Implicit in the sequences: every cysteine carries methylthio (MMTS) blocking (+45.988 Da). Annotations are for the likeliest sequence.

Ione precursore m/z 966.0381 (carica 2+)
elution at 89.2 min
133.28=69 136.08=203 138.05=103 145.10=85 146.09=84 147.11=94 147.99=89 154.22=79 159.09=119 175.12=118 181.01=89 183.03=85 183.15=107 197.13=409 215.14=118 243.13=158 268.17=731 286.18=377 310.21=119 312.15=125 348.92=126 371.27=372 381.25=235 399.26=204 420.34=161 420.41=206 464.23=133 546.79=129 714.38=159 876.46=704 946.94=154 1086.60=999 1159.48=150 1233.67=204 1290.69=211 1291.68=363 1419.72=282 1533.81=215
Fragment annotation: 147.11 (y1); 464.23 (y3); 876.46 (y7); 1086.60 (y9); 1233.67 (y10); 1290.69 (y11); 1419.72 (y12); 215.14 (b2); 286.18 (b3); 399.26 (b4); 197.13 (b2-18); 268.17 (b3-18); 381.25 (b4-18); 371.27 (a4); 243.13 (int IE); 159.09 (imm W)
Candidate: LTALIEGFPIPTITWMK
Estimated confidence: 99%
Matched intensity: 64%
Backbone bonds with an ion: 10 of 16
Protein: LOW QUALITY PROTEIN: obscurin-like (LOC103507575, A0A3Q0IPJ2)
Taxon: Diaphorina citri
Measured neutral mass: 1930.062 Da
Residues whose order the peaks leave open: L1-T2, P9-I10, P11-T14, W15-M16

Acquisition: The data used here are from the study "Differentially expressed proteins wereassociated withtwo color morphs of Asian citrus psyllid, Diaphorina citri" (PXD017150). The specimen is from Diaphorina citri. The digestion used trypsin. Instrument = Q Exactive.